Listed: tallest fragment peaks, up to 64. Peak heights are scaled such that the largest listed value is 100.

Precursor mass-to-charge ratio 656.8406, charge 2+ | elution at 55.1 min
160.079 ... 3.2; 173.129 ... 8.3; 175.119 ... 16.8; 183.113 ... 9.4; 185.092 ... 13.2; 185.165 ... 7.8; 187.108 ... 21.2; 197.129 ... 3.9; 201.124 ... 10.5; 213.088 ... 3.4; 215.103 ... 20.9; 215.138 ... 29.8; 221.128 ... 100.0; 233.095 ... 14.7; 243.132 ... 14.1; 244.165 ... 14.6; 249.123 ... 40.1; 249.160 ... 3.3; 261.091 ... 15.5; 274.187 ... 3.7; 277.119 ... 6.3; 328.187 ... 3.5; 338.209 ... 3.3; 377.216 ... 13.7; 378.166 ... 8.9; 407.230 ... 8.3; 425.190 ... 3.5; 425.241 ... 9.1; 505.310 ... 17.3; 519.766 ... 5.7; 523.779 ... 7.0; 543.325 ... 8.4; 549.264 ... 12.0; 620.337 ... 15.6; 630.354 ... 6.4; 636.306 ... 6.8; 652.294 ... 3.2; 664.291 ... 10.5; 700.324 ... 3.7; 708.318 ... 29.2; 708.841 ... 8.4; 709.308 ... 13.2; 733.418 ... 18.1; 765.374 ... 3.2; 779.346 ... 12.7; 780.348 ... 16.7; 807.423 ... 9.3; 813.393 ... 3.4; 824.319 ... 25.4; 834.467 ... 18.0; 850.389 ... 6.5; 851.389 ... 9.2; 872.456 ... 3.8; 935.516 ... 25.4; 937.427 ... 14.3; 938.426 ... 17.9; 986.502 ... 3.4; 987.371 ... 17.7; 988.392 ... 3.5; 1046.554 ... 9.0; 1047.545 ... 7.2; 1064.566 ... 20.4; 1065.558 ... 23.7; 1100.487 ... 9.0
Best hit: TFETTLDTTRK
Estimated probability: 99%
Elemental formula: C56H93N15O21; Error: -0.3 ppm; Cleavages seen: 6 of 10; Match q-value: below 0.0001; Protein match: Indole-3-glycerol phosphate synthase (trpC, Q5LRH7); Protein positions: 197-207; Taxon: Ruegeria pomeroyi; Precursor neutral mass: 1311.667 Da; Stretches of unproven order: T1-F2, T8-K11
What each peak is: a2 at 221.128; b2 at 249.123; b3 at 378.166; y4 at 505.310; y9-H2O++ at 523.779; y5 at 620.337; y6 at 733.418; y7 at 834.467; y8 at 935.516; y9-H2O at 1046.554; y9 at 1064.566
Further peaks fit a co-eluting peptide: EILSIGSGGGGGGGGGGASGGGKPK, 3+, precursor 657.67. Ions: b2 at 243.132; y2 at 244.165; y6 at 543.325; y7 at 630.354; y11 at 872.456; y13 at 986.502

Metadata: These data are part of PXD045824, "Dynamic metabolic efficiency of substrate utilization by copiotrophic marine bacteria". The study covers Alteromonas macleodii and Ruegeria pomeroyi DSS-3. Sample conditions: strain: DSS-3; material: cells; medium: acetate. Proteins were subjected to digestion with trypsin. What were the spectra measured on? Orbitrap Fusion.